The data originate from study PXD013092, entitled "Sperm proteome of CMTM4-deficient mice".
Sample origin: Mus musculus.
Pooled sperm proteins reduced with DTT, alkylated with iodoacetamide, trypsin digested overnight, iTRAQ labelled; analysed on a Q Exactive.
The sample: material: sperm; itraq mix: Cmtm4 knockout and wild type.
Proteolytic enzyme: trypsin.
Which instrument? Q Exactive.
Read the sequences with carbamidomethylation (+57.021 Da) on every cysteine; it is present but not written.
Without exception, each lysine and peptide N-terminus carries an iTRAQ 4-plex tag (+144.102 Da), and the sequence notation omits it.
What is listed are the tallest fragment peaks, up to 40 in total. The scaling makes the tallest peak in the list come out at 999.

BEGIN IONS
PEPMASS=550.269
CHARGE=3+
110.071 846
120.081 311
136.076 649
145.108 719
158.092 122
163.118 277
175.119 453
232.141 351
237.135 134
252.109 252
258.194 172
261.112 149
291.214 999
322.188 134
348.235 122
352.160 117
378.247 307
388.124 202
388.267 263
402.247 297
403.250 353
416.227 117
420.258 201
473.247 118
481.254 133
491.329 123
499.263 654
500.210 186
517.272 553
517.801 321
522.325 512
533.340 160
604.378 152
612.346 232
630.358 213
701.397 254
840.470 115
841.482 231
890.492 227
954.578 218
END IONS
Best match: SPSTIAAYDVHNTE, probability 0.90
Chemical formula: C68[13C]3H109N18[15N]O26
Calculated monoisotopic mass: 1647.7862 Da
Protein: Spermatogenesis-associated protein 33 (Spata33, Q8C624)
Protein's organism: Mus musculus
Observed mass: 1647.785 Da
Residues whose order the peaks leave open: P2-S3, A7-V10, H11-E14
Peak labels:
110.071	Imm-H
136.076	Imm-Y
145.108	cleaved tag
232.141	b1
352.160	int DVH
416.227	b3
499.263	b4-H2O
500.210	y4
517.272	b4
612.346	b5-H2O
630.358	b5
701.397	b6